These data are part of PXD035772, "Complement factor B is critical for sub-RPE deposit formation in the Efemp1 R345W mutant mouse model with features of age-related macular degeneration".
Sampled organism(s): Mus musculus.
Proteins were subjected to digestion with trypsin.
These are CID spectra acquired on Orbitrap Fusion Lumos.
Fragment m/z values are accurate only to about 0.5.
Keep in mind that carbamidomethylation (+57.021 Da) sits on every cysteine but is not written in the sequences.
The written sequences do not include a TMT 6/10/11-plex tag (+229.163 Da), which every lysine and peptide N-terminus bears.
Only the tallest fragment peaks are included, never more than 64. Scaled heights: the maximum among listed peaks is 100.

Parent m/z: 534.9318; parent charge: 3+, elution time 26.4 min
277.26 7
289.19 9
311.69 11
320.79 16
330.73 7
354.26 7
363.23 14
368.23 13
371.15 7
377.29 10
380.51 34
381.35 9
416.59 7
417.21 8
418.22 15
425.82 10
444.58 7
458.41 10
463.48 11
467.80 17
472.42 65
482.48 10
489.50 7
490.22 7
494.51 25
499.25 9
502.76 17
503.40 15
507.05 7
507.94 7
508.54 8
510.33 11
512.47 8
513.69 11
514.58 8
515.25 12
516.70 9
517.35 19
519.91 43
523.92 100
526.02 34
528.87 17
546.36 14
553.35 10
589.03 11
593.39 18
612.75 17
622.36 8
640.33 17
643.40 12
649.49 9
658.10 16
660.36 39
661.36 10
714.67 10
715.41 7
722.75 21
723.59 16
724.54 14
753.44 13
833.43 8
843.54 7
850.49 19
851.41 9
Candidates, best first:
#1 HGESLW(+3.99)NQENR (prob. 90%)
Mods: oxidation to kynurenine on W6
Matched intensity: 37%
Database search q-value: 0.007
Protein: Phosphoglycerate mutase 2 (Pgam2, O70250)
Location: 11-21
Organism: Mus musculus
Measured neutral mass: 1601.774 Da
Order not shown by the fragments: H1-E3, N10-R11
Peak annotations:
b6 2+	472.42
y5	660.36
y8 2+	526.02
y6	850.49
b8 2+	593.39
b4	640.33
b4 2+	320.79
b9 2+	658.10
y3	418.22
y4	546.36
b5	753.44
b3	553.35
y6 2+	425.82
b5 2+	377.29
y5 isotope	661.36
y7 2+	482.48
y6 isotope	851.41
y2	289.19
b4-H2O	622.36
y6-NH3	833.43
y5 2+	330.73
b3 2+	277.26